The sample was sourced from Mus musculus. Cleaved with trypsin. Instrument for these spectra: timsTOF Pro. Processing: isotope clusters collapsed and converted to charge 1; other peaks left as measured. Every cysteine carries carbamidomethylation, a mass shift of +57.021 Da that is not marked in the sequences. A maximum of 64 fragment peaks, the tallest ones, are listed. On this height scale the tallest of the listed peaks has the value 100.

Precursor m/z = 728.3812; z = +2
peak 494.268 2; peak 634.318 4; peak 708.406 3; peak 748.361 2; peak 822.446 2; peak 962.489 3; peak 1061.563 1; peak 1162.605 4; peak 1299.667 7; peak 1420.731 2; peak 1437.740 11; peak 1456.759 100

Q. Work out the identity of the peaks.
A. 634.318: y5, 748.361: y6, 962.489: y7, 1061.563: y8, 1299.667: y10, 494.268: b5, 708.406: b6, 822.446: b7

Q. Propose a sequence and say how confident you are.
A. GVHTVK(hib)NPENFK
Match probability: 0.90

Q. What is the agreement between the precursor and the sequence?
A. The m/z calculates to 728.3832, so the error is -2.7 ppm.

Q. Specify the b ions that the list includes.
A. b5, b6 and b7.